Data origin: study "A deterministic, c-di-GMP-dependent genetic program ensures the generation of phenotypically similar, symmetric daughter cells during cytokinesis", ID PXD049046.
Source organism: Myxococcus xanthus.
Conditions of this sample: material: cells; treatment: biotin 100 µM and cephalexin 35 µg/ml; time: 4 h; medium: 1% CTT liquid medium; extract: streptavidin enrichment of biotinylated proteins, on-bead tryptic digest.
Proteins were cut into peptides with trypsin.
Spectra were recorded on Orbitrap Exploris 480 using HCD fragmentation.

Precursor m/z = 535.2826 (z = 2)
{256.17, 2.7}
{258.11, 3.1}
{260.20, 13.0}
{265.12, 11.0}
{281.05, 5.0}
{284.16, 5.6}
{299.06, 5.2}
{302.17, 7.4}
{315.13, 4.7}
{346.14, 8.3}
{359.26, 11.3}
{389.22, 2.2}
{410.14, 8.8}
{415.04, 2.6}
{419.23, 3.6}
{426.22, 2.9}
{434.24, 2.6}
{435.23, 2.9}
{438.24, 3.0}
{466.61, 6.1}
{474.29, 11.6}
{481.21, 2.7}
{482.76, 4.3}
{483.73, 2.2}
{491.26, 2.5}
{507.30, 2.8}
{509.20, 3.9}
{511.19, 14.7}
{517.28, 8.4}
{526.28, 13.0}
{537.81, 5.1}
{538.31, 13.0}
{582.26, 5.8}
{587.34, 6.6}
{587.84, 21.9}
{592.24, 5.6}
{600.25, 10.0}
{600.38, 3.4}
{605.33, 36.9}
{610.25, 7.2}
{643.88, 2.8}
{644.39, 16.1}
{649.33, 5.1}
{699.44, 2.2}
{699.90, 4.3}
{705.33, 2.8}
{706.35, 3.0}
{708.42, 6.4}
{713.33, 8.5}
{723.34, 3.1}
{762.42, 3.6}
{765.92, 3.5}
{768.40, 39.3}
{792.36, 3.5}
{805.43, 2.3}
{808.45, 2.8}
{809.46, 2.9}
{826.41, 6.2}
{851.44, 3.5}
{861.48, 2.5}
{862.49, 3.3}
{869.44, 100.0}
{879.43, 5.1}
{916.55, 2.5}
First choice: SLTYMDVLK
Confidence: 0.99
Calculated mass: 1068.5525 Da
Mass error: -1.8 ppm
Share of listed intensity explained: 57%
Backbone bonds with an ion: 6 of 8
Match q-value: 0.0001
Source protein: Uridylate kinase (pyrH, Q1D1I1)
Location: 188-196
Taxon: Myxococcus xanthus
Residues whose order the peaks leave open: S1-L2, L8-K9
What each peak is: 260.20 -> y2, 265.12 -> int. TY, 284.16 -> b3-H2O, 302.17 -> b3, 346.14 -> int. MDV, 359.26 -> y3, 410.14 -> int. YMD, 426.22 -> y7-H2O^2+, 435.23 -> y7^2+, 474.29 -> y4, 482.76 -> y8-H2O^2+, 509.20 -> int. YMDV, 511.19 -> int. TYMD, 526.28 -> prec-H2O^2+, 605.33 -> y5, 768.40 -> y6, 792.36 -> b7-H2O, 851.44 -> y7-H2O, 869.44 -> y7